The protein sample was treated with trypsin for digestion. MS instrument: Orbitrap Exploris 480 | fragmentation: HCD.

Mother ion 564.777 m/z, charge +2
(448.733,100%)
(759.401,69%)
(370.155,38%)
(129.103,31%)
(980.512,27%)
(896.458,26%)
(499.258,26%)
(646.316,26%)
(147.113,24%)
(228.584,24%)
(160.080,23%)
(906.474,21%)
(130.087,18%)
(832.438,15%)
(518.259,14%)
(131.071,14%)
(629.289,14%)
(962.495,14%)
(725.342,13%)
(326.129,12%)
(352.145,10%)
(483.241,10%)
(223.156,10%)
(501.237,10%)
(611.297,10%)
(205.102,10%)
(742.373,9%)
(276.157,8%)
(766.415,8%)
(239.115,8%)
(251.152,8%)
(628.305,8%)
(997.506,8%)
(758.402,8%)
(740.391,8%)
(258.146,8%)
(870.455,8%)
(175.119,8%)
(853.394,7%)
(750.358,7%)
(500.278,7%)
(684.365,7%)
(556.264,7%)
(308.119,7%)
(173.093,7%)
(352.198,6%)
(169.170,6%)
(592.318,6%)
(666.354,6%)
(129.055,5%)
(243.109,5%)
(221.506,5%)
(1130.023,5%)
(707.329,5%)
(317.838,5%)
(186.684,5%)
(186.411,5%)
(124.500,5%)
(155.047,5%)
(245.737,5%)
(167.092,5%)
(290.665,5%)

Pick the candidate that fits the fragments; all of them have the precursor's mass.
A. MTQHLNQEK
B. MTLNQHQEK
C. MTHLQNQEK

The answer is C.

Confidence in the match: firm
Assignments: 129.103 y1-H2O, 130.087 y1-NH3, 147.113 y1, 205.102 a2, 223.156 internal HL-CO, 239.115 internal TH, 243.109 internal QN, 251.152 internal HL, 258.146 y2-H2O, 276.157 y2, 352.145 b3-H2O, 352.198 internal THL, 370.155 b3, 448.733 y7(2+), 483.241 b4, 499.258 y8(2+), 501.237 y4-NH3, 518.259 y4, 556.264 prec-NH3(2+), 611.297 b5, 628.305 y5-H2O, 629.289 y5-NH3, 646.316 y5, 707.329 b6-H2O, 725.342 b6, 742.373 y6-NH3, 759.401 y6, 853.394 b7, 896.458 y7, 997.506 y8